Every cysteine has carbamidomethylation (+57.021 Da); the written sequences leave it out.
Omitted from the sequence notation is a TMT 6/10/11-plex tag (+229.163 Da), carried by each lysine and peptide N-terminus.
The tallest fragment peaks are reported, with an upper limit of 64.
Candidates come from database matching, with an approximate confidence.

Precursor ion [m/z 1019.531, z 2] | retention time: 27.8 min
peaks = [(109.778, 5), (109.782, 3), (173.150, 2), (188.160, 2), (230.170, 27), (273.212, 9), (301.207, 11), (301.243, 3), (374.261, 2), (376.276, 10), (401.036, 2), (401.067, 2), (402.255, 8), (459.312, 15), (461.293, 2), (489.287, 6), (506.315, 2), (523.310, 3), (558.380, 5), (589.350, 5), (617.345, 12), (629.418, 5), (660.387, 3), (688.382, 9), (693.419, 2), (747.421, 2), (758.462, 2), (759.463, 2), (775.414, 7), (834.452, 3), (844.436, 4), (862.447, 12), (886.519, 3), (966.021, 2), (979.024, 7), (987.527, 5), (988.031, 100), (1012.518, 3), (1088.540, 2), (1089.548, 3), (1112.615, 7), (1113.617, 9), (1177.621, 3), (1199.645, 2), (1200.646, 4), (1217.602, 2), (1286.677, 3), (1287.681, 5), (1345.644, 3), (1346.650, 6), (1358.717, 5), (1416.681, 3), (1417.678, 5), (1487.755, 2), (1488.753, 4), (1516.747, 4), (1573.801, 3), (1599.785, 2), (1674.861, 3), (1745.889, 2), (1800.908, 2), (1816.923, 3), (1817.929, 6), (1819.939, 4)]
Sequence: ATSQASSPEQEAVM[+15.9949]K (confidence 99%)
Monoisotopic mass: 2037.0454 Da
Intensity explained: 52%
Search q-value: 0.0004
Precursor neutral mass: 2037.047 Da
Order not shown by the fragments: P8-E9, Q10-E11
Identified fragments: 230.170 [whole tag], 459.312 [y2-CH4SO], 617.345 [b4], 862.447 [b7], 301.207 [b1], 376.276 [y1], 688.382 [b5], 1113.617 [y8-CH4SO isotope], 273.212 [a1], 402.255 [b2], 775.414 [b6], 1112.615 [y8-CH4SO], 489.287 [b3], 629.418 [y4-CH4SO], 558.380 [y3-CH4SO], 1287.681 [y10-CH4SO isotope], 987.527 [precursor-CH4SO^2+], 589.350 [a4], 844.436 [b7-H2O], 1286.677 [y10-CH4SO], 834.452 [a7], 1345.644 [b11], 660.387 [a5], 1416.681 [b12], 523.310 [y2], 1089.548 [b9 isotope], 886.519 [y6-CH4SO], 374.261 [a2], 693.419 [y4], 1088.540 [b9], 1199.645 [y9-CH4SO], 747.421 [a6], 461.293 [a3], 758.462 [y5-CH4SO]

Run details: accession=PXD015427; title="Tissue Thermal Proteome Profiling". Organism(s): Rattus norvegicus. Digestion protease: trypsin. MS2 spectra: HCD, acquired on Q Exactive.